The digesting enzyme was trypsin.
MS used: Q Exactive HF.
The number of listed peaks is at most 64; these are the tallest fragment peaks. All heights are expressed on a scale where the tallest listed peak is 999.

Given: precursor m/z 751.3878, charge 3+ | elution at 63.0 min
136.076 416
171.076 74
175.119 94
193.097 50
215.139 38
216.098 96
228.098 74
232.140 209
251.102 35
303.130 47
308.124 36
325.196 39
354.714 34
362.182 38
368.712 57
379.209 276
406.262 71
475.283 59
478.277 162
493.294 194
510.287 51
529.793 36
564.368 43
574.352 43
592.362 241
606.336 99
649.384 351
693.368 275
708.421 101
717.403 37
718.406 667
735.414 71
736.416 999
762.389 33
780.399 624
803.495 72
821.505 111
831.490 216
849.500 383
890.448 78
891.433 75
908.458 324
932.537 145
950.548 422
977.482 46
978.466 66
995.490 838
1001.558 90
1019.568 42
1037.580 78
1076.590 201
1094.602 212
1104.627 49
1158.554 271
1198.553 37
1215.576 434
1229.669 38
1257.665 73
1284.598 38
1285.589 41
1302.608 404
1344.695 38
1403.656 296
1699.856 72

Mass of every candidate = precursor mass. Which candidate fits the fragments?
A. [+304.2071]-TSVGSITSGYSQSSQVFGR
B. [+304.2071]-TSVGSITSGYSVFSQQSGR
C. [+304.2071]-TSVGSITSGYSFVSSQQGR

A, [+304.2071]-TSVGSITSGYSQSSQVFGR.

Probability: 99%
Fragment ions: y1 +R = 175.119 | y2 +G = 232.140 | y3 +F = 379.209 | y4 +V = 478.277 | y5 +Q = 606.336 | y6 +S = 693.368 | y7 +S = 780.399 | y8 +Q = 908.458 | y9 +S = 995.490 | y10 +Y = 1158.554 | y11 +G = 1215.576 | y12 +S = 1302.608 | y13 +T = 1403.656 | b1 +[+304.2071]-T = 406.262 | b2 +S = 493.294 | b3 +V = 592.362 | b4 +G = 649.384 | b5 +S = 736.416 | b6 +I = 849.500 | b7 +T = 950.548 | b8 +S = 1037.580 | b9 +G = 1094.602 | b10 +Y = 1257.665 | b11 +S = 1344.695 | y3-NH3 = 362.182 | y7-H2O = 762.389 | y8-H2O = 890.448 | y8-NH3 = 891.433 | y9-H2O = 977.482 | y9-NH3 = 978.466 | y11-NH3 = 1198.553 | y12-H2O = 1284.598 | y12-NH3 = 1285.589 | b2-H2O = 475.283 | b3-H2O = 574.352 | b5-H2O = 718.406 | b6-H2O = 831.490 | b7-H2O = 932.537 | b8-H2O = 1019.568 | b9-H2O = 1076.590 | a3 = 564.368 | a5 = 708.421 | a6 = 821.505 | a10 = 1229.669 | int. IT = 215.139 | int. SQ = 216.098 | int. YS = 251.102 | int. SQS = 303.130 | int. SGY = 308.124 | Imm-Y = 136.076